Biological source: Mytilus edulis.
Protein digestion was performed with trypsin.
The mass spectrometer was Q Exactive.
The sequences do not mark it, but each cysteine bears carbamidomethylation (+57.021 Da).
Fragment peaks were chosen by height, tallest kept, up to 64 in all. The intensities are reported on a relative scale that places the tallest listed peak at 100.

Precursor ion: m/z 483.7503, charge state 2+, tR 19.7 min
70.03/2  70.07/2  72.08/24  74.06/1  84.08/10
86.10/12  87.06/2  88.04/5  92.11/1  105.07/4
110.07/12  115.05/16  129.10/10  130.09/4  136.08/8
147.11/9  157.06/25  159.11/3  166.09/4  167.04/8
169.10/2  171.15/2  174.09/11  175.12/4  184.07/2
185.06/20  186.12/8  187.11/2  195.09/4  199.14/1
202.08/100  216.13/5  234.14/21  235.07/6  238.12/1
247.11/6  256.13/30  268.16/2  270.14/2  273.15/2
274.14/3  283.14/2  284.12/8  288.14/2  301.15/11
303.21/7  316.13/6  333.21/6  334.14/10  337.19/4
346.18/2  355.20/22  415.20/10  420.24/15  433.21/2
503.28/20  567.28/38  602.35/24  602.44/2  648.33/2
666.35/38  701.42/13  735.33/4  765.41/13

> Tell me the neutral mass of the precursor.
965.486 Da; that is (m/z − 1.00728) times 2.

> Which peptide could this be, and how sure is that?
SNVVM(+15.99)SVSK
Match confidence: high
Competing matches: n/a

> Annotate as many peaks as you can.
{"Imm-V": 72.08, "Imm-K-NH3": 84.08, "Imm-N": 87.06, "y1-H2O": 129.10, "y1-NH3": 130.09, "y1": 147.11, "internal SV-CO": 159.11, "internal SV-H2O": 169.10, "internal VV-CO": 171.15, "a2": 174.09, "b2-H2O": 184.07, "b2-NH3": 185.06, "internal SV": 187.11, "internal VV": 199.14, "b2": 202.08, "y2-H2O": 216.13, "y2": 234.14, "internal M(+15.99)S": 235.07, "internal VM(+15.99)": 247.11, "internal SVS-H2O": 256.13, "a3": 273.15, "internal SVS": 274.14, "b3-H2O": 283.14, "b3-NH3": 284.12, "b3": 301.15, "internal VM(+15.99)S-H2O": 316.13, "y3": 333.21, "internal VM(+15.99)S": 334.14, "internal VVM(+15.99)": 346.18, "y4": 420.24, "y5-CH4SO": 503.28, "y5": 567.28, "y6-CH4SO": 602.35, "y6": 666.35, "y7-CH4SO": 701.42, "y7": 765.41}

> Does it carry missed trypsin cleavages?
It has none.

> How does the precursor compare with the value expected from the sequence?
Calculation gives m/z 483.7499, hence an error of +0.9 ppm.

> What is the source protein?
ATP8 (F8R4Z3), residues 69 to 77 (other genes whose proteins hold it: 1).

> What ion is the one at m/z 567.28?
The ion y5 gives the peak at m/z 567.28; it corresponds to the last 5 residues (MSVSK), charge 1+.